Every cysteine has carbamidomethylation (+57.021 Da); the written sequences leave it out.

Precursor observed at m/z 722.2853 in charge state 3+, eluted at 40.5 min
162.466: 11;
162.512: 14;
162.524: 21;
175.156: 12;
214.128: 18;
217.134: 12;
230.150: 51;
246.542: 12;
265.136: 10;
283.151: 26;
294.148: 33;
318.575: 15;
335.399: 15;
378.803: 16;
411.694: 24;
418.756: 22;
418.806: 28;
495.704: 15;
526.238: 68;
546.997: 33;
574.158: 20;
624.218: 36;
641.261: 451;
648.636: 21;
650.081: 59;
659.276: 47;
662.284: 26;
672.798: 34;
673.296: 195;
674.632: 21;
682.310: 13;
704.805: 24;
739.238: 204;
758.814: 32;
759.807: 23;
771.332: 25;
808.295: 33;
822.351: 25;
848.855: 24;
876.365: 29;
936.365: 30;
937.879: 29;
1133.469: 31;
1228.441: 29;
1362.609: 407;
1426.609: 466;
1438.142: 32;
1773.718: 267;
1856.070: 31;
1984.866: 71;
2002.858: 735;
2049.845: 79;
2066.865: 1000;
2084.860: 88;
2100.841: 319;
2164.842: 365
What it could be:
1) RGS[Phospho]QDDPFNMDRDQEM[Oxidation]K (prob. 99%)
Modifications: phosphorylation on S3 and oxidation on M16
Elemental formula: C82H130N27O36PS2
Cleavages seen: 6 of 16
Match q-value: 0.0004
Measured neutral mass: 2163.834 Da
Stretches of unproven order: R1-G2, S3-D5, P7-M10, R12-E15, M16-K17
Annotation:
214.128: b2
230.150: y2-CH4SO
283.151: b3-H3PO4
294.148: y2
411.694: y6++
526.238: b5-H3PO4
624.218: b5
641.261: b6-H3PO4
704.805: y11-H2O++
739.238: b6
758.814: b13-H3PO4++
771.332: y12++
936.365: b15++
1228.441: b10
1362.609: y11-CH4SO
1426.609: y11
1773.718: b15-H3PO4
2164.842: p

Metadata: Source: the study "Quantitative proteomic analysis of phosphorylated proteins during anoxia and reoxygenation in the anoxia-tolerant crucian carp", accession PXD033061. Sample organism: Carassius carassius. Recorded for this sample: material: brain; extract: phosphopeptides (TiO2 enrichment). Digestion was done with trypsin. The spectra were recorded on Q Exactive.